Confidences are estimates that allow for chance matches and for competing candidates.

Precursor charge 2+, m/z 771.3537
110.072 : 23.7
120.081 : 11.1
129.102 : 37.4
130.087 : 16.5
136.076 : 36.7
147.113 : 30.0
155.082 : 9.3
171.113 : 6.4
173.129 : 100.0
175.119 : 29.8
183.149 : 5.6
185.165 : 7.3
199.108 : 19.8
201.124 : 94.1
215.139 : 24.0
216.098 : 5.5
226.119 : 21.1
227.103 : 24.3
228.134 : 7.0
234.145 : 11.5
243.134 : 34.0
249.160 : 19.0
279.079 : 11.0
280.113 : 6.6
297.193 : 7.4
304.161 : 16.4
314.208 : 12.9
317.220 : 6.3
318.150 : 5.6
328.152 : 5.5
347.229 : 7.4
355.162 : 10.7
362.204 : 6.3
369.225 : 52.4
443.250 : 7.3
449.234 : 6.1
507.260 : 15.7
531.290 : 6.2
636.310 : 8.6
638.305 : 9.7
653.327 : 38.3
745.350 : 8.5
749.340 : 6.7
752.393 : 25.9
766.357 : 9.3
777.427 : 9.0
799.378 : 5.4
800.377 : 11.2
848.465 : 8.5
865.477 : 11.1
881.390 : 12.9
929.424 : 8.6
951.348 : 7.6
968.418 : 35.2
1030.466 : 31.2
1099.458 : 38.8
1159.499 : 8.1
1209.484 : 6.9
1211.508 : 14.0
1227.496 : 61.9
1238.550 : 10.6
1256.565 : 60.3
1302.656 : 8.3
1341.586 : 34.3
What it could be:
1. TVIEMSDQMC[Carbamidomethyl]LSK, confident, 99%
Monoisotopic mass: 1540.6935 Da
Error: -0.4 ppm
Explained intensity: 38%
Protein's organism: Spodoptera frugiperda
Order taken from the database: T1-V2
Annotated peaks:
110.072 : 23.7 none
120.081 : 11.1 none
129.102 : 37.4 y1-H2O
130.087 : 16.5 y1-NH3
136.076 : 36.7 none
147.113 : 30.0 y1
155.082 : 9.3 none
171.113 : 6.4 none
173.129 : 100.0 a2
175.119 : 29.8 none
183.149 : 5.6 none
185.165 : 7.3 none
199.108 : 19.8 none
201.124 : 94.1 b2
215.139 : 24.0 none
216.098 : 5.5 none
226.119 : 21.1 none
227.103 : 24.3 none
228.134 : 7.0 none
234.145 : 11.5 y2
243.134 : 34.0 none
249.160 : 19.0 none
279.079 : 11.0 none
280.113 : 6.6 none
297.193 : 7.4 none
304.161 : 16.4 none
314.208 : 12.9 b3
317.220 : 6.3 none
318.150 : 5.6 none
328.152 : 5.5 none
347.229 : 7.4 y3
355.162 : 10.7 none
362.204 : 6.3 none
369.225 : 52.4 none
443.250 : 7.3 b4
449.234 : 6.1 none
507.260 : 15.7 y4
531.290 : 6.2 none
636.310 : 8.6 none
638.305 : 9.7 y5
653.327 : 38.3 none
745.350 : 8.5 none
749.340 : 6.7 y6-NH3
752.393 : 25.9 none
766.357 : 9.3 y6
777.427 : 9.0 none
799.378 : 5.4 none
800.377 : 11.2 none
848.465 : 8.5 none
865.477 : 11.1 none
881.390 : 12.9 y7
929.424 : 8.6 none
951.348 : 7.6 none
968.418 : 35.2 y8
1030.466 : 31.2 none
1099.458 : 38.8 y9
1159.499 : 8.1 none
1209.484 : 6.9 none
1211.508 : 14.0 none
1227.496 : 61.9 none
1238.550 : 10.6 none
1256.565 : 60.3 none
1302.656 : 8.3 none
1341.586 : 34.3 y11

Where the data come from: The study's record names Spodoptera frugiperda and Trichoplusia ni. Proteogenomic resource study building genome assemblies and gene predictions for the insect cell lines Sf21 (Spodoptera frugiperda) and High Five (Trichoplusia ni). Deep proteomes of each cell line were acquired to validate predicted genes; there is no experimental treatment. The proteins were cleaved with trypsin. Note that fragments of known charge are reported as if singly charged.